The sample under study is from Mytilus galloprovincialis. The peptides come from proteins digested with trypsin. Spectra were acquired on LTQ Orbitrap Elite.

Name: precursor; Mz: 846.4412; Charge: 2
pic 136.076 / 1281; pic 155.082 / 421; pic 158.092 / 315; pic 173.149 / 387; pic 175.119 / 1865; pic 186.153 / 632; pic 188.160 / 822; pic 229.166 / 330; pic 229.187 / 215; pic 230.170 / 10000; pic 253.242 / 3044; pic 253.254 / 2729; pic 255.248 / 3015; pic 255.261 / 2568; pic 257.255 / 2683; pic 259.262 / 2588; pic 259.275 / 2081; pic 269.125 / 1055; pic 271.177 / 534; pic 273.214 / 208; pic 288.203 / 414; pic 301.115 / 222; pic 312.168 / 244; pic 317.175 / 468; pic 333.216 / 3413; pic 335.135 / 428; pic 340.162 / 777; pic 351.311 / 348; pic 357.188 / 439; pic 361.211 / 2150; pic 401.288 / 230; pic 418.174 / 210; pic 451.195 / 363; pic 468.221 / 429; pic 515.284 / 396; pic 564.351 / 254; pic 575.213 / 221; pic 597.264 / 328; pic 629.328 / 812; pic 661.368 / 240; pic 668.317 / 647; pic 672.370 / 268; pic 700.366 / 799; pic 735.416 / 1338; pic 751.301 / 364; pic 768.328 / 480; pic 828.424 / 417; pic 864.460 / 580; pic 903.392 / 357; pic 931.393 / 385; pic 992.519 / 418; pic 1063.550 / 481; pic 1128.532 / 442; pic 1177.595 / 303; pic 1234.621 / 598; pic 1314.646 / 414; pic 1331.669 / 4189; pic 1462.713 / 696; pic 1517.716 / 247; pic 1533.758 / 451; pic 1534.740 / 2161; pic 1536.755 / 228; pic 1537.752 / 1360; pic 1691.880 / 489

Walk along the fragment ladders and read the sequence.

The 2+ precursor ion, m/z 846.4412, has neutral mass 1690.868 Da.

Starting from water plus a proton (19.018), the y series reads from the C-terminus:
y1 175.119: +156.101 = R
y2 288.203: +113.084 = L/I
y3 401.288: +113.085 = L/I
y4 564.351: +163.063 = Y
y6 735.416: +171.065 = a mass that would fit G + N
y7 864.460: +129.044 = E
y8 992.519: +128.059 = Q
y9 1063.550: +71.031 = A
y10 1177.595: +114.045 = N
y11 1234.621: +57.026 = G
y12 1331.669: +97.048 = P
Mass difference, last y ion to MH+: 360.21 = M with the terminal +229.16

b series, N-terminal residue first, counted from a proton (1.007):
b1 361.211: +360.204 = M with the terminal +229.16
b3 515.284: +154.073 = a mass that would fit G + P
b4 629.328: +114.044 = N
b5 700.366: +71.038 = A
b6 828.424: +128.058 = Q
b? 1128.532: +300.108 = a mass that would fit H + Y, or N + W

These singly charged ions give only part of the sequence: (tmt)-MPGNAQE{171.065}YLLR. Read L as L or I.

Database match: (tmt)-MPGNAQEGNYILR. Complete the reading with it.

- GN: calculated 171.064, observed 171.065
Calculated mass 1690.866 Da; observed 1690.868 Da.

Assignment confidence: very strong, 99%
Peak identities: 136.076 [imm Y]; 158.092 [y1-NH3]; 175.119 [y1]; 230.170 [tag ion]; 269.125 [int PGN]; 271.177 [y2-NH3]; 288.203 [y2]; 301.115 [int EGN]; 333.216 [a1]; 335.135 [int GNY]; 340.162 [int PGNA]; 361.211 [b1]; 401.288 [y3]; 468.221 [int PGNAQ]; 515.284 [b3]; 564.351 [y4]; 597.264 [int PGNAQE]; 629.328 [b4]; 661.368 [y5-NH3]; 672.370 [a5]; 700.366 [b5]; 735.416 [y6]; 828.424 [b6]; 864.460 [y7]; 992.519 [y8]; 1063.550 [y9]; 1128.532 [b9]; 1177.595 [y10]; 1234.621 [y11]; 1314.646 [y12-NH3]; 1331.669 [y12]; 1691.880 [p]